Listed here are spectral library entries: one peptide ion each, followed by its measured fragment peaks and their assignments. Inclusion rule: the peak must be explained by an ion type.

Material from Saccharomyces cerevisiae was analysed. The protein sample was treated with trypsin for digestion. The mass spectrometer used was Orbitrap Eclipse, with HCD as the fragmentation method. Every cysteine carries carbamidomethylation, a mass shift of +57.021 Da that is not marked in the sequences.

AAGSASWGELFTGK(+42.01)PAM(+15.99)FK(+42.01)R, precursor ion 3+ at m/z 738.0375
807.419;1.00 [y6]
743.421;0.59 [y6-CH4SO]
404.213;0.34 [y6++]
1034.547;0.11 [y8]
710.367;0.09 [y5]
639.329;0.08 [y4]
492.293;0.08 [y3]
1135.593;0.07 [y9]
372.214;0.07 [y6-CH4SO++]
175.119;0.07 [y1]
970.548;0.07 [y8-CH4SO]
817.350;0.07 [b9]
930.434;0.06 [b10]
646.368;0.06 [y5-CH4SO]
329.183;0.06 [internal TGK(+42.01)]
1071.594;0.05 [y9-CH4SO]
575.330;0.04 [y4-CH4SO]
799.339;0.04 [b9-H2O]
912.422;0.04 [b10-H2O]
613.273;0.04 [b7-H2O]
1282.661;0.04 [y10]
1059.491;0.04 [b11-H2O]
1077.501;0.03 [b11]
228.135;0.03 [internal GK(+42.01)]
269.125;0.03 [b4-H2O]
345.225;0.03 [y2]
300.156;0.03 [internal GEL]
340.162;0.03 [b5-H2O]
489.267;0.03 [y7++]
977.523;0.03 [y7]
287.136;0.03 [b4]
159.092;0.03 [Imm-W]
373.151;0.02 [internal WGE]
913.523;0.02 [y7-CH4SO]
169.097;0.02 [internal PA]
How sure: 90%